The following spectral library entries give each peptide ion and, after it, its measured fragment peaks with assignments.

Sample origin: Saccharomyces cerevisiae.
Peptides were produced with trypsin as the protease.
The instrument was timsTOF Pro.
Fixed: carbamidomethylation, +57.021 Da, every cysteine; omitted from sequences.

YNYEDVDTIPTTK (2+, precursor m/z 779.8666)
- 201.142 <2>
- 233.089 <2>
- 250.120 <2> a2
- 251.124 <2>
- 261.087 <3> b2-17
- 278.104 <6>
- 278.113 <18> b2
- 287.164 <2>
- 293.114 <3> int. YE
- 309.064 <2>
- 318.166 <1>
- 328.151 <2>
- 345.162 <1>
- 378.142 <1>
- 378.188 <2>
- 396.154 <5>
- 407.155 <1> int. NYE
- 408.139 <5> int. YED
- 428.251 <3> y4-18
- 441.173 <17> b3
- 446.259 <100> y4
- 458.261 <6>
- 459.232 <4>
- 462.253 <1>
- 479.210 <2>
- 485.106 <2>
- 487.116 <1>
- 508.169 <2>
- 525.197 <7>
- 553.189 <2> b4-17
- 559.346 <6> y5
- 560.262 <1>
- 564.775 <2>
- 570.216 <12> b4
- 571.199 <1>
- 571.233 <2>
- 587.259 <2>
- 606.206 <2>
- 611.280 <1>
- 621.241 <2>
- 622.216 <3>
- 622.257 <2>
- 629.770 <1>
- 640.208 <2>
- 641.309 <3> y11^2
- 642.320 <3>
- 655.261 <2>
- 656.768 <3>
- 658.294 <2>
- 660.388 <9> y6
- 661.231 <2>
- 668.242 <2>
- 669.227 <1>
- 672.807 <15>
- 673.310 <40>
- 680.323 <2>
- 685.239 <10> b5
- 686.398 <2>
- 691.302 <2>
- 692.359 <1>
- 698.330 <4> y12^2
- 700.323 <3>
- 710.298 <1>
- 714.314 <3>
- 715.333 <3>
- 717.823 <2>
- 731.823 <2>
- 757.362 <2>
- 766.302 <2> b6-18
- 767.277 <3> b6-17
- 772.347 <5>
- 775.416 <24> y7
- 784.290 <4>
- 784.317 <3> b6
- 788.386 <2>
- 800.278 <2>
- 837.323 <3>
- 874.486 <16> y8
- 884.291 <2>
- 889.337 <1>
- 899.334 <2> b7
- 932.405 <1>
- 950.357 <2>
- 965.356 <2>
- 989.515 <18> y9
- 990.488 <1>
- 1022.964 <2>
- 1078.440 <2>
- 1085.487 <2>
- 1113.472 <7> b9
- 1118.560 <7> y10
- 1171.565 <2>
- 1281.621 <7> y11
- 1294.526 <5> b11-17
- 1326.590 <6>
- 1395.648 <9> y12
- 1537.713 <4>
- 1540.711 <13>
- 1556.774 <6>
- 1558.725 <72> prec
Posterior probability: 0.99